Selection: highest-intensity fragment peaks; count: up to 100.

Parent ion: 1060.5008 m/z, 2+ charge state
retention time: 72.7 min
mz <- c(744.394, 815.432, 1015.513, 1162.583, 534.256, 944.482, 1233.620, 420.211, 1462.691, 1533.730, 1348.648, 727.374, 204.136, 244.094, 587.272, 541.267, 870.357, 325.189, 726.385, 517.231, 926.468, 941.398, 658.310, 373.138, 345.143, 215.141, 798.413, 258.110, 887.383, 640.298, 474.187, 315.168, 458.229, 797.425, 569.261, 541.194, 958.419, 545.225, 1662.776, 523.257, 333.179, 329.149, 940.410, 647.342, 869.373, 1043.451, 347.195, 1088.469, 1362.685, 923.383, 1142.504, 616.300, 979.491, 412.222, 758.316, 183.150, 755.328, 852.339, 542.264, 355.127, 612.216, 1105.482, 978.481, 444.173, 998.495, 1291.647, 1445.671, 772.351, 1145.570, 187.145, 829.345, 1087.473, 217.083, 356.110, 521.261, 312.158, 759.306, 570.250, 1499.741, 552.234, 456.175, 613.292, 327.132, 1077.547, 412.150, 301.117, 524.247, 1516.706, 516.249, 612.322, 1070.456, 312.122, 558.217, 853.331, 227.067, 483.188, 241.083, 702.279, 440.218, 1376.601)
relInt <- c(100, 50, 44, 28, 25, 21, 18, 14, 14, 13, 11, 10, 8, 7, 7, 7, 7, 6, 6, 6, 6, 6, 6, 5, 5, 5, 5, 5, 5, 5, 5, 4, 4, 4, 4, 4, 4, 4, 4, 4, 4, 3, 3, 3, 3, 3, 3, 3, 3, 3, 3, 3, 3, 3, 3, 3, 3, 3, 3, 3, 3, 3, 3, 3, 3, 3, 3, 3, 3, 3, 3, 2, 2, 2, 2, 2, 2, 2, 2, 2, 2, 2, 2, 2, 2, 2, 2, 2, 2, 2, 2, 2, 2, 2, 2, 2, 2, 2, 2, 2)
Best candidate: LTDQEANDAFAEAPINSEGK, 0.99
Modifications: none | Formula: C89H138N24O36 | Calculated monoisotopic mass: 2118.9706 Da | Precursor error: +7.8 ppm | Matched intensity: 85% | Bonds covered: 16 of 19 | Order taken from the database: L1-T2, D3-Q4, G19-K20
Assignments: a2 187.145; y2 204.136; b2 215.141; int. TD 217.083; int. DQ 244.094; int. QE 258.110; int. AND 301.117; b3-H2O 312.158; y3-H2O 315.168; int. PIN 325.189; int. TDQ-H2O 327.132; int. QEA 329.149; y3 333.179; int. TDQ 345.143; int. DQE-H2O 355.127; int. DQE 373.138; int. PINS 412.222; y4 420.211; b4-H2O 440.218; int. DQEA 444.173; b4 458.229; int. TDQE 474.187; y5-H2O 516.249; y5-NH3 517.231; y5 534.256; int. PINSE 541.267; b5-H2O 569.261; b5-NH3 570.250; b5 587.272; b6-H2O 640.298; y6 647.342; b6 658.310; y7-H2O 726.385; y7-NH3 727.374; y7 744.394; b7-NH3 755.328; b7 772.351; y8-H2O 797.425; y8-NH3 798.413; y8 815.432; b8-H2O 869.373; b8-NH3 870.357; b8 887.383; y9-H2O 926.468; b9-H2O 940.410; b9-NH3 941.398; y9 944.482; b9 958.419; y10-NH3 998.495; y10 1015.513; b10-H2O 1087.473; b10-NH3 1088.469; b10 1105.482; y11 1162.583; y12 1233.620; y13 1348.648; b13 1376.601; y14-NH3 1445.671; y14 1462.691; y15-NH3 1516.706; y15 1533.730; y16 1662.776

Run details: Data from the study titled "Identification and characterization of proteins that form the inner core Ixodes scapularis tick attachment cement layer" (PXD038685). Organisms in this study: Ixodes scapularis and Oryctolagus cuniculus. The sample: extract: urea protein extract, trypsin digest. Protease used: trypsin. Data were collected on Q Exactive HF.